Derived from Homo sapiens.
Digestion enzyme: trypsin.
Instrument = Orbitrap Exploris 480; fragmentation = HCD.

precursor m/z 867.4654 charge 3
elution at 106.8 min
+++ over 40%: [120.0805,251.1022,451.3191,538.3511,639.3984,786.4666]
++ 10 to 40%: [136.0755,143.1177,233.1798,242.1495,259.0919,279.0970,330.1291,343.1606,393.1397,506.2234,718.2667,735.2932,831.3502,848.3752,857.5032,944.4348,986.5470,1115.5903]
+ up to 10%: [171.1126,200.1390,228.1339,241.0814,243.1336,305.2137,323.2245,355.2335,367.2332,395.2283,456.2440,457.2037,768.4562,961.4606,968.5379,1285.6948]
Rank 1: DYNLNDILLQLGIEEAFTSK[TMTpro] - confident, 99%
Modified residues: a TMTpro tag on K20; Explained intensity: 96%; Protein match: Alpha-1-antichymotrypsin (SERPINA3, P01011); Location: 321-340; Organism: Homo sapiens; Observed mass: 2599.374 Da; Order taken from the database: D1-Y2, N5-D6, L9-L11, G12-I13
Marked peaks: y3+ = 639.3984, y2+ = 538.3511, y4+ = 786.4666, y1+ = 451.3191, immonium F = 120.0805, a2+ = 251.1022, b3+ = 393.1397, y5+ = 857.5032, b2+ = 279.0970, internal-LG-CO = 143.1177, internal-LND = 343.1606, internal-LQ = 242.1495, b7-NH3+ = 831.3502, internal-EE = 259.0919, y6+ = 986.5470, y7+ = 1115.5903, b6+ = 735.2932, b4+ = 506.2234, b7+ = 848.3752, immonium Y = 136.0755, b8-NH3+ = 944.4348, b6-NH3+ = 718.2667, internal-EEA = 330.1291, internal-LLQ = 355.2335, internal-LNDI = 456.2440, internal-NLND = 457.2037, b8+ = 961.4606, internal-LG = 171.1126, y4-H2O+ = 768.4562, cleaved tag = 305.2137, internal-EE-H2O = 241.0814, y9+ = 1285.6948, internal-NL-CO = 200.1390, internal-NL = 228.1339, internal-IE = 243.1336, y6-H2O+ = 968.5379